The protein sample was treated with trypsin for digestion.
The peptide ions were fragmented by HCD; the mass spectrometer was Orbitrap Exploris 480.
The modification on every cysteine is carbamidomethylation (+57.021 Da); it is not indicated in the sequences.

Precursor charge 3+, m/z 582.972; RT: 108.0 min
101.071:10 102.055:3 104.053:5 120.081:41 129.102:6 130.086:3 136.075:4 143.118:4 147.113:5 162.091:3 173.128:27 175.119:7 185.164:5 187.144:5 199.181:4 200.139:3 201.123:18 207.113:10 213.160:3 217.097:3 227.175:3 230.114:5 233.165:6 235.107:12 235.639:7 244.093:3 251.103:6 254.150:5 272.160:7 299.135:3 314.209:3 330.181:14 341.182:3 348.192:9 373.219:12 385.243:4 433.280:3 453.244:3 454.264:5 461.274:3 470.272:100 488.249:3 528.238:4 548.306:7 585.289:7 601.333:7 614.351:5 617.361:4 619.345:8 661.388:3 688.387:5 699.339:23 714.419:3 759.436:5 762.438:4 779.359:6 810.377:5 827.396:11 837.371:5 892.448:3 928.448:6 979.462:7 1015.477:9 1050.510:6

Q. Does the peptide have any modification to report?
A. No.

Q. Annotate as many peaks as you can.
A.
175.119	y1
373.219	y3
470.272	y4
235.639	y4++
699.339	y6
827.396	y7
928.448	y8
1015.477	y9
235.107	b2
348.192	b3
461.274	b4
548.306	b5
619.345	b6
453.244	y4-NH3
810.377	y7-NH3
217.097	b2-H2O
330.181	b3-H2O
601.333	b6-H2O
714.419	b7-H2O
207.113	a2
433.280	a4
173.128	int(SL-CO)
199.181	int(LL-CO)
201.123	int(SL)
227.175	int(LL)
230.114	int(TQ)
254.150	int(LSA-H2O)
272.160	int(LSA)
314.209	int(SLL)
385.243	int(LLSA)
101.071	imm Q
120.081	imm F

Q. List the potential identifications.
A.
1. FSLLSALSTQNDPPTR (99%)

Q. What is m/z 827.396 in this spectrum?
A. The ion at m/z 827.396 is y7, corresponding to the last 7 residues (QNDPPTR), charge 1+.

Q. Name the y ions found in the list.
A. y1, y3, y4, y6, y7, y8 and y9.